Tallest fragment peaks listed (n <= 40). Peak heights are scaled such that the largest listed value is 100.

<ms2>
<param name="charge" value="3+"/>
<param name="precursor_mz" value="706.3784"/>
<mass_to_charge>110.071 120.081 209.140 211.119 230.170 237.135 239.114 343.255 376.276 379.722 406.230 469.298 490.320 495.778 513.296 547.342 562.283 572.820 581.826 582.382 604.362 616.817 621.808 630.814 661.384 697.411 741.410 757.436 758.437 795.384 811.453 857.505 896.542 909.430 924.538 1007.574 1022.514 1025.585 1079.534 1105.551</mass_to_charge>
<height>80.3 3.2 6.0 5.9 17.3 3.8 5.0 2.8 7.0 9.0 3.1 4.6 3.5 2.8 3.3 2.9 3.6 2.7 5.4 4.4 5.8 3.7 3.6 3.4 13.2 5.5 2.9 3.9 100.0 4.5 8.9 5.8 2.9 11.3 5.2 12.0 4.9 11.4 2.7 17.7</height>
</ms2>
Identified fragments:
ion	m/z
y1	376.28
y2	490.32
y3	547.34
y4	604.36
y5	661.38
y6	758.44
y6++	379.72
y7	857.51
b1	343.26
b5	795.38
b6	909.43
b7	1022.51
b9++	630.81
y6-NH3	741.41
b3-H3PO4	469.30
b4-H3PO4	582.38
b5-H3PO4	697.41
b6-H3PO4	811.45
b7-H3PO4	924.54
b8-H3PO4	1025.59
b8-H2O	1105.55
b9-H3PO4++	581.83
b9-H2O++	621.81
int HV-CO	209.14
int TH-CO	211.12
int HV	237.14
int TH	239.11
imm. H	110.07
cleaved tag	230.17
Putative peptide: [TMT6plex]-IGS[Phospho]LDNITHVPGGGNK[TMT6plex]
Posterior probability: 99%
PTMs: a TMT 6/10/11-plex tag on the N-terminus, phosphorylation on S3 and a TMT 6/10/11-plex tag on K16; Theoretical neutral mass: 2116.1084 Da; Mass error: +2.4 ppm; Bonds covered: 11 of 15; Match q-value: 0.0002; Order not fixed by the main ion series: G2-D5, T8-H9

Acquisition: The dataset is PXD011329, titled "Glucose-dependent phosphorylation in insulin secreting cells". The sample comes from Rattus norvegicus. The study asks how glucose stimulation changes protein phosphorylation and kinase activity over time in insulin-secreting rat beta-cells. INS-1E cells were exposed to high glucose (16.7 mM) or kept at low glucose (2.5 mM) for 5, 30 and 60 min. Samples were TMT10plex-multiplexed, so each run holds several conditions, and both phospho-enriched and non-enriched fractions were analysed. Experimental condition: strain: INS-1E; material: cell lysate; medium: Krebs-Ringer bicarbonate HEPES buffer; extract: TiO2 phosphopeptide-enriched; multiplexed conditions: high glucose 16.7 mM and low glucose 2.5 mM at 5, 30 and 60 min. Digestion of the proteins employed trypsin. Data were collected on LTQ Orbitrap Elite.